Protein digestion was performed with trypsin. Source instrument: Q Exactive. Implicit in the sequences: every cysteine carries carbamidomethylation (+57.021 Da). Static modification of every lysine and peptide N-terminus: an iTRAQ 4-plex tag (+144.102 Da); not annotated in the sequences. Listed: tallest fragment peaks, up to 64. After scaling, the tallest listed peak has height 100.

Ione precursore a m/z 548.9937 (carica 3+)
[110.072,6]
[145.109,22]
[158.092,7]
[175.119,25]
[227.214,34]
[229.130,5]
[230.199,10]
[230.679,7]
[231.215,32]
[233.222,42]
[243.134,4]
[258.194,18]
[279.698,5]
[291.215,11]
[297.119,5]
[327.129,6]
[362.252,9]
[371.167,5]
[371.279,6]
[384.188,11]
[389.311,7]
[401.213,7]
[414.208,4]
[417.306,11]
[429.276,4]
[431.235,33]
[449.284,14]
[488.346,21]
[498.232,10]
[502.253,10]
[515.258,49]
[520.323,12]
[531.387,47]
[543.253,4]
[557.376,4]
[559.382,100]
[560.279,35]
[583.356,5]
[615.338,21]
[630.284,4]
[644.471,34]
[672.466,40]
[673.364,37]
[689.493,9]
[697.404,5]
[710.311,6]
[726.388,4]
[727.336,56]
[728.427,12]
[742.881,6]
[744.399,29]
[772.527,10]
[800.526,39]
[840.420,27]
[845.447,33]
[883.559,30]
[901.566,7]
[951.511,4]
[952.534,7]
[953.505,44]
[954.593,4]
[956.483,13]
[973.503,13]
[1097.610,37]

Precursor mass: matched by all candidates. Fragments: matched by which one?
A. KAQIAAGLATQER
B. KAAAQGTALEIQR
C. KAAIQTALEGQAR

Candidate C: KAAIQTALEGQAR. Counting the matched b and y ions gives 5 for A, 4 for B and 13 for C.

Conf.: confident
Labelled peaks:
whole tag	145.109
y1-NH3+	158.092
y1+	175.119
y2-NH3+	229.130
internal LE	243.134
a1+	389.311
y4-NH3+	414.208
b1+	417.306
y4+	431.235
b2+	488.346
a3+	531.387
y5-NH3+	543.253
b3+	559.382
y5+	560.279
a4+	644.471
b4+	672.466
y6+	673.364
y7-H2O+	726.388
y7+	744.399
a5+	772.527
b5+	800.526
y8+	845.447
b6-H2O+	883.559
b6+	901.566
b7-H2O+	954.593
y9-NH3+	956.483
y9+	973.503
Further peaks fit a co-eluting peptide: HGYLLVNNAASAK, charge 3, m/z 549.31; its peaks: y1+ 291.215, y2+ 362.252, y3+ 449.284, b3+ 502.253, y4+ 520.323, b4+ 615.338, b5+ 728.427